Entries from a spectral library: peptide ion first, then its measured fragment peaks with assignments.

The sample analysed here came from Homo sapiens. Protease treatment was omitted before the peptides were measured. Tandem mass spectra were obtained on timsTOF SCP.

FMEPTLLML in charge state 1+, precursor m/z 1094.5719
251.12:0.122 <a2>
279.12:0.110 <b2>
294.18:0.408 <int(PTL-H2O)>
310.14:0.119
312.19:0.561 <int(PTL)>
326.20:0.142
347.19:0.126
382.26:0.506
395.23:0.223
397.28:0.201
405.22:0.129
408.16:0.370 <b3>
423.23:0.218
425.28:1.000 <int(PTLL)>
440.28:0.110
441.23:0.220 <int(EPTL)>
459.20:0.185 <int(MEPT)>
459.27:0.123 <int(TLLM)>
465.19:0.146
476.23:0.198
480.32:0.135
494.26:0.121
508.31:0.197
521.24:0.199
526.32:0.114
529.34:0.245
536.30:0.163
544.28:0.106
554.33:0.276
556.32:0.564 <int(PTLLM)>
570.29:0.164
572.29:0.329
572.35:0.267 <y5-H2O>
573.31:0.110
588.27:0.581
592.33:0.125
606.26:0.297 <b5>
623.37:0.187
627.39:0.097
637.41:0.103
643.34:0.116
656.36:0.161
669.40:0.214 <y6-H2O>
673.34:0.253
675.32:0.121
677.38:0.115
683.35:0.129
685.36:0.336
687.41:0.952 <y6>
691.35:0.435 <a6>
701.34:0.795 <b6-H2O>
703.38:0.259
719.34:0.868 <b6>
721.44:0.257
758.35:0.130
765.36:0.098
788.42:0.199
804.42:0.243
814.42:0.256 <b7-H2O>
816.41:0.156
832.43:0.807 <b7>
850.38:0.120
1077.57:0.120
1096.60:0.198
Probability: 0.99

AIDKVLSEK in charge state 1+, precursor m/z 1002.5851
271.11:0.053
285.22:0.035
300.16:0.077 <b3>
309.16:0.033
331.16:0.056
340.25:0.045
363.19:0.140 <y3>
385.21:0.078
411.22:0.034 <b4-NH3>
414.24:0.085
428.26:0.351 <b4>
429.26:0.086 <b4 isotope>
456.29:0.104 <int(IDKV)>
458.26:0.037 <y4-H2O>
460.20:0.042
476.28:0.447 <y4>
484.31:0.064
493.30:0.099
499.33:0.256 <a5>
502.31:0.042
509.32:0.226 <b5-H2O>
511.30:0.056
516.29:0.042
523.32:0.043
527.32:1.000 <b5>
541.34:0.065
555.28:0.050
575.34:0.428 <y5>
580.29:0.042
582.29:0.045
585.34:0.033
587.26:0.064
593.34:0.038
595.40:0.041
597.39:0.065
600.32:0.038
605.95:0.038
613.41:0.039
614.35:0.208
640.40:0.988 <b6>
678.42:0.041
698.36:0.042
703.43:0.317 <y6>
707.38:0.069
715.40:0.075
721.44:0.048
726.39:0.042
728.44:0.122
757.41:0.041
765.35:0.107
813.45:0.052
818.47:0.148 <y7>
819.09:0.045
829.48:0.069
838.34:0.051
838.46:0.045 <b8-H2O>
856.49:0.206 <b8>
865.31:0.051
874.48:0.134
929.39:0.070
984.58:0.178 <parent-H2O>
985.87:0.032
987.72:0.077
1042.53:0.064
Probability: 0.99

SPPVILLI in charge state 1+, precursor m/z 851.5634
266.19:0.017
282.15:0.092 <b3>
294.18:0.050 <int(PPV)>
298.18:0.011
310.21:0.043 <int(PVI)>
336.20:0.011
340.26:0.013 <y3-H2O>
353.22:0.075 <a4>
363.20:0.017 <b4-H2O>
379.27:0.032
381.22:0.261 <b4>
407.27:0.140 <int(PPVI)>
423.30:0.090 <int(PVIL)>
425.27:0.017
449.28:0.026
466.30:0.130 <a5>
471.36:0.031 <y4>
476.29:0.066 <b5-H2O>
481.34:0.011
492.35:0.017
494.30:0.678 <b5>
508.31:0.011
508.38:0.014
510.33:0.011
520.35:0.081 <int(PPVIL)>
536.38:0.051 <int(PVILL)>
561.38:0.011
562.36:0.039
577.37:0.015
579.39:0.177 <a6>
589.37:0.190 <b6-H2O>
605.44:0.016
607.38:1.000 <b6>
623.42:0.012
633.44:0.068 <int(PPVILL)>
667.48:0.083 <y6>
675.44:0.051
692.47:0.123 <a7>
702.46:0.161 <b7-H2O>
720.47:0.664 <b7>
738.47:0.014
764.53:0.092 <y7>
833.45:0.036
833.56:0.094 <parent-H2O>
853.46:0.024
Probability: 0.99